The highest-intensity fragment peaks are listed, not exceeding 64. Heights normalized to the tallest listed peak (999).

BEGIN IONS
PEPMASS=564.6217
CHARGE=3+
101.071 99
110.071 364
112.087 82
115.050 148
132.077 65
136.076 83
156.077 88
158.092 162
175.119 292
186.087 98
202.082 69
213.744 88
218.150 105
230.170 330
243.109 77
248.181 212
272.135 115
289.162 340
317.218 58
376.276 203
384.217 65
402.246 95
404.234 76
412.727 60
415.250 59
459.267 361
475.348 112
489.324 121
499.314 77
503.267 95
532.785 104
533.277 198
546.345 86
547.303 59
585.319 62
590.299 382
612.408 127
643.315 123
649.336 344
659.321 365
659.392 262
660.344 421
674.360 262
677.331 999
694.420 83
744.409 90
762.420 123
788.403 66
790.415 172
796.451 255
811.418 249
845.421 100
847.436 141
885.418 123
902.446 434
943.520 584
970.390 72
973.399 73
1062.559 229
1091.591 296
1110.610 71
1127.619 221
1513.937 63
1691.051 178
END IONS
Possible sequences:
1) (+229.16)-SSEGSLGGQNSGIGGR [99%]
PTMs: a TMT 6/10/11-plex tag on the N-terminus
Theoretical neutral mass: 1690.8437 Da
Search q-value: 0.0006
Protein match: LIM domain-containing protein 1 (LIMD1, Q9UGP4)
Position in protein: 239-254
Observed mass: 1690.843 Da
Annotated peaks: {"175.12": "y1", "289.16": "y3", "402.25": "y4", "459.27": "y5", "660.34": "y7", "788.40": "y8", "845.42": "y9", "902.45": "y10", "404.23": "b2", "533.28": "b3", "590.30": "b4", "677.33": "b5", "790.42": "b6", "847.44": "b7", "158.09": "y1-NH3", "272.14": "y3-NH3", "643.32": "y7-NH3", "885.42": "y10-NH3", "659.32": "b5-H2O", "649.34": "a5", "762.42": "a6", "115.05": "internal GG", "186.09": "internal GQ", "202.08": "internal NS", "243.11": "internal QN", "101.07": "immonium Q", "112.09": "immonium R-NH3", "230.17": "intact tag"}

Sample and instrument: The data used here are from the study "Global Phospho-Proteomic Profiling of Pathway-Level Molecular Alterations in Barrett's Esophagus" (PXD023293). Taxonomy: Homo sapiens. Recorded for this sample: material: esophageal biopsy; multiplexed: Barrett's esophagus, paired adjacent normal and non-Barrett's control biopsies. The digestion used trypsin. Spectra were acquired on Q Exactive HF-X. Note that fragments of known charge are reported as if singly charged.